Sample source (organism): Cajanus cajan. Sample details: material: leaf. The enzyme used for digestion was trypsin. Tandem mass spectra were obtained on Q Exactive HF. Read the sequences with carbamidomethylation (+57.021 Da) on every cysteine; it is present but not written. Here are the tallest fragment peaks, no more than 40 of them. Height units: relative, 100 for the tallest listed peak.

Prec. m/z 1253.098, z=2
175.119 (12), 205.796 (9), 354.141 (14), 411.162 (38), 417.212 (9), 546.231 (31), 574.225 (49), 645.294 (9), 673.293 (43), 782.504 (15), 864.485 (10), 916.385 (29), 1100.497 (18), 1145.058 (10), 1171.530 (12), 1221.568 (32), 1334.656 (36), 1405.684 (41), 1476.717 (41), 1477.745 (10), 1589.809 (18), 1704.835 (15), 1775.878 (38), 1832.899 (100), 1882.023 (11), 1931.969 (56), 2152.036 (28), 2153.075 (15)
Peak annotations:
175.119,y1 +R
1221.568,y10
1334.656,y11 +L
1405.684,y12 +A
1476.717,y13 +A
1589.809,y14 +L
1704.835,y15 +D
1775.878,y16 +A
1832.899,y17 +G
1931.969,y18 +V
2152.036,y20 +GY
1145.058,y21++ +H
354.141,b3 +DTH
411.162,b4 +G
574.225,b5 +Y
673.293,b6 +V
916.385,b9 +GAD
1100.497,b11 +LA
1171.530,b12 +A
546.231,a5
645.294,a6
Assignment: DTHGYVGADLAALCTEAALQCIR [secure, 99%]
Modified residues: only the fixed ones; Formula: C105H169N31O36S2; Calculated monoisotopic mass: 2504.1788 Da; Cleavages seen: 13 of 22; Observed mass: 2504.181 Da; Order not fixed by the main ion series: D1-T2, C14-I22